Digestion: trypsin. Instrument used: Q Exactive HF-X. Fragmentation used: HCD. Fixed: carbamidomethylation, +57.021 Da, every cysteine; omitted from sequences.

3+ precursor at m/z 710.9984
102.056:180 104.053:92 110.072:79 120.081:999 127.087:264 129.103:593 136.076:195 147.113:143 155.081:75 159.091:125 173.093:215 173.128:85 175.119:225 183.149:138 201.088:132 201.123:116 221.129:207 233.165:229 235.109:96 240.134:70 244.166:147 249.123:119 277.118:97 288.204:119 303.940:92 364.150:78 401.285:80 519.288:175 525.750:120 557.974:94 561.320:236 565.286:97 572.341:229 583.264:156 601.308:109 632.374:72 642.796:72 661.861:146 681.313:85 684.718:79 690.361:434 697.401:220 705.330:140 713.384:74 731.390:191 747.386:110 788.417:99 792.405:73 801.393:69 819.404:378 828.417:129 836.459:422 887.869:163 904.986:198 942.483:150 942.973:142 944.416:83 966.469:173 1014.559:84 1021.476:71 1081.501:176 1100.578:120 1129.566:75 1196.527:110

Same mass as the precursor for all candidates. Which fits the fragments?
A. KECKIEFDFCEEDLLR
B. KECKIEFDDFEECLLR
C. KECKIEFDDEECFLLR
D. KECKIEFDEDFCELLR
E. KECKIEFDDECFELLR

The answer is B.

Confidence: 99%
Peak labels: {"y1": 175.119, "y2": 288.204, "y3": 401.285, "y4": 561.320, "y5": 690.361, "y6": 819.404, "y7": 966.469, "y8": 1081.501, "y9": 1196.527, "b8++": 525.750, "b9++": 583.264, "y6-H2O": 801.393, "b2-H2O": 240.134, "p-NH3+++": 705.330, "immonium E": 102.056, "immonium F": 120.081}